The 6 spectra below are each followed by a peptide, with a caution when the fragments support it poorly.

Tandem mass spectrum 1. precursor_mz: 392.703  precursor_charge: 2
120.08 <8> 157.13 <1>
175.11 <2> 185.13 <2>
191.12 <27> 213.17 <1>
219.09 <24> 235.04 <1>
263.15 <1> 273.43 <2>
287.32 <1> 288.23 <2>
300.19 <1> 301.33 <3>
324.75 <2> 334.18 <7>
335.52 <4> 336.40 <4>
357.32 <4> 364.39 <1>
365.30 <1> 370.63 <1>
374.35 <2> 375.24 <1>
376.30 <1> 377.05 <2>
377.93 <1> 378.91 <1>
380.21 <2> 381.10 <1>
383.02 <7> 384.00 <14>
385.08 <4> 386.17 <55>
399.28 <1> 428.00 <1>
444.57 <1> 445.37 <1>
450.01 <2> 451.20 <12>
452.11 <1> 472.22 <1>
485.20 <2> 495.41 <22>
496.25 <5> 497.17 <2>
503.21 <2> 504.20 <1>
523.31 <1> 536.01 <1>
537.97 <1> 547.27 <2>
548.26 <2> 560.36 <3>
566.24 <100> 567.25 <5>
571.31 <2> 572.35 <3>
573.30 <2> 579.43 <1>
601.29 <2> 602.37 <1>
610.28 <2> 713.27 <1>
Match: no confident match
Neutral mass: 783.391 Da

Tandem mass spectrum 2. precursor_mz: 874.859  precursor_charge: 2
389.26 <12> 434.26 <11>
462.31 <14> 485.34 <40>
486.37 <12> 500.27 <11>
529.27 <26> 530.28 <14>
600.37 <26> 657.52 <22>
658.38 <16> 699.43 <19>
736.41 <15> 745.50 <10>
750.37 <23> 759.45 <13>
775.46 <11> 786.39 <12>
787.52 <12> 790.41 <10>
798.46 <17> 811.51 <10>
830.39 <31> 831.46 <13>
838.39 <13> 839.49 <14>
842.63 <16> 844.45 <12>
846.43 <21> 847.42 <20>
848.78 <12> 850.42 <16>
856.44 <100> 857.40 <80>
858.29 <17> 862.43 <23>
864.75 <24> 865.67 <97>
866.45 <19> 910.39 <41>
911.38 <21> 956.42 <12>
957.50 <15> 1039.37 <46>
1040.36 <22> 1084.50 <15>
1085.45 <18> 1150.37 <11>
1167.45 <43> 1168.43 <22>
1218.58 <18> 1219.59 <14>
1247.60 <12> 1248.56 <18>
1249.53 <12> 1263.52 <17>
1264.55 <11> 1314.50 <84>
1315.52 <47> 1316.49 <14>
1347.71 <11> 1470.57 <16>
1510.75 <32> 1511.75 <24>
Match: no peptide assigned
Neutral mass: 1747.703 Da

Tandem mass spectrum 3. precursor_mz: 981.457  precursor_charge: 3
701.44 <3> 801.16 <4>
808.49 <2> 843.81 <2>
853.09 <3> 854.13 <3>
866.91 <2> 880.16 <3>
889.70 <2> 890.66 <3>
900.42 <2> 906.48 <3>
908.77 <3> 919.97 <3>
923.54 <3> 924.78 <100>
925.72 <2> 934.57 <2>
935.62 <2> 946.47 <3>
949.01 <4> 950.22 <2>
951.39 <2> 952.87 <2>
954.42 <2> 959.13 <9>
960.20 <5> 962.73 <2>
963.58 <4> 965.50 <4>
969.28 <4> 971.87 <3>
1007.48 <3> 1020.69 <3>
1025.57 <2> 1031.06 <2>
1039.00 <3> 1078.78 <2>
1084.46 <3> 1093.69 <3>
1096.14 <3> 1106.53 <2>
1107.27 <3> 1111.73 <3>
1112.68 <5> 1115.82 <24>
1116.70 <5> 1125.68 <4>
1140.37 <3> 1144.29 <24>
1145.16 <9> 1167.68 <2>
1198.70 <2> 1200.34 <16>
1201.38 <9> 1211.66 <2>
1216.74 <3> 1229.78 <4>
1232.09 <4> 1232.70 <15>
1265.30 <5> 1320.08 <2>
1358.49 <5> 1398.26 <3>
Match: no peptide assigned
Neutral mass: 2941.349 Da

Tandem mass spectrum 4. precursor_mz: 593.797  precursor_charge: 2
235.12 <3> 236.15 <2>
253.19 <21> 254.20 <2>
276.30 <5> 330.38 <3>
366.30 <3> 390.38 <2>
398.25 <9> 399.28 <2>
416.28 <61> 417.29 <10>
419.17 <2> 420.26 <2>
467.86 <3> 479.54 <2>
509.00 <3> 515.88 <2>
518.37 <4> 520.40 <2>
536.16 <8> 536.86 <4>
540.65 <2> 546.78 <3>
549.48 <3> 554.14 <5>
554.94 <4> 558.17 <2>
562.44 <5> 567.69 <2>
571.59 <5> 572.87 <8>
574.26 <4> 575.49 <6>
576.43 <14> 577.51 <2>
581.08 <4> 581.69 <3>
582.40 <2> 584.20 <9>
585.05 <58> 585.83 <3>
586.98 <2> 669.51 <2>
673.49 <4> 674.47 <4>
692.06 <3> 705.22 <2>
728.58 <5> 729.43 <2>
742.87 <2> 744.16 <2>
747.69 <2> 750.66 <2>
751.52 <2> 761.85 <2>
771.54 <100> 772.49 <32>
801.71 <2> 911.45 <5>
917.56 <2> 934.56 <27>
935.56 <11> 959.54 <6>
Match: unidentified
Neutral mass: 1185.579 Da

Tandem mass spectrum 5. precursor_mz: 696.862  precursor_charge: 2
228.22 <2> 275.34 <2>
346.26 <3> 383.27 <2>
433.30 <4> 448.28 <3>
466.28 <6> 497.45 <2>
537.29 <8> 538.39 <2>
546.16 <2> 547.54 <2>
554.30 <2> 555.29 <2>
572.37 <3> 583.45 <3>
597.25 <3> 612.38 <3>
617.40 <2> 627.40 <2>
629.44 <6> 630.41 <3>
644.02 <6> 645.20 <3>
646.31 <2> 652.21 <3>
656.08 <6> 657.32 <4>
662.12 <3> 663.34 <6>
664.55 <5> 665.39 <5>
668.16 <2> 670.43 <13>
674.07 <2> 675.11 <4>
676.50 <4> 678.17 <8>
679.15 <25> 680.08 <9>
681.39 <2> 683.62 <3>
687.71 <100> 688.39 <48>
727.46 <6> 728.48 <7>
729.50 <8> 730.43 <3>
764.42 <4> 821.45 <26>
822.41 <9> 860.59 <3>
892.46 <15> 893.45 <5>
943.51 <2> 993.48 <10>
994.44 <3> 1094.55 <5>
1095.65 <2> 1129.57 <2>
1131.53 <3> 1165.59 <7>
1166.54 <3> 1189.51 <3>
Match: QVATTAGAM(ox)LSAAGK (very likely, 90%)
Bonds covered: 9 of 14
Neutral mass: 1391.709 Da
Annotation: 346.26: y4 | 433.30: y5 | 764.42: y8 | 821.45: y9 | 892.46: y10 | 993.48: y11 | 1094.55: y12 | 1165.59: y13 | 583.45: y13 2+ | 228.22: b2 | 572.37: b6 | 629.44: b7 | 1189.51: b13 | 383.27: b4-NH3 | 554.30: b6-H2O | 612.38: b7-NH3 | 943.51: b10-NH3 | 687.71: precursor-H2O 2+ | 630.41: b7 13C | 822.41: y9 13C | 893.45: y10 13C | 994.44: y11 13C | 1095.65: y12 13C | 1166.54: y13 13C

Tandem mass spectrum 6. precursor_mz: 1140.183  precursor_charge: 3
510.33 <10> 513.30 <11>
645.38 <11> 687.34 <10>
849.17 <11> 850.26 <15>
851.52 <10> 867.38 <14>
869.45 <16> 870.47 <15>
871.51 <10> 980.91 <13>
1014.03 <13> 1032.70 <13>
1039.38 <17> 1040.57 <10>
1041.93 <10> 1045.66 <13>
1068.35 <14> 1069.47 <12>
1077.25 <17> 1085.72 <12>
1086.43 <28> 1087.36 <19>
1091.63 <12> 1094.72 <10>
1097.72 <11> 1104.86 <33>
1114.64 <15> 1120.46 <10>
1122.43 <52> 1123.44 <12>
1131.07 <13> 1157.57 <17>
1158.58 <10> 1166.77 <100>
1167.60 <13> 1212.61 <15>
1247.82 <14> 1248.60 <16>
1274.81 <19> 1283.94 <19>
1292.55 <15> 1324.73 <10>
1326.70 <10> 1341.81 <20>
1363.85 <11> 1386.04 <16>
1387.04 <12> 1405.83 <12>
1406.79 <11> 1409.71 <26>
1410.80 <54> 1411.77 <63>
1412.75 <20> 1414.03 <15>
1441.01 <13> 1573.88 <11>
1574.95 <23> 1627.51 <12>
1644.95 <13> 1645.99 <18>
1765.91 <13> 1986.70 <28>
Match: not identified
Neutral mass: 3417.527 Da

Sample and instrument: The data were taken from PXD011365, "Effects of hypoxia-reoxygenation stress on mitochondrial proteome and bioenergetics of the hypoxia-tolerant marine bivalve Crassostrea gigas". Sample species: Magallana gigas. Protein digestion was performed with trypsin. The fragment scans are low resolution (about ±0.5 m/z).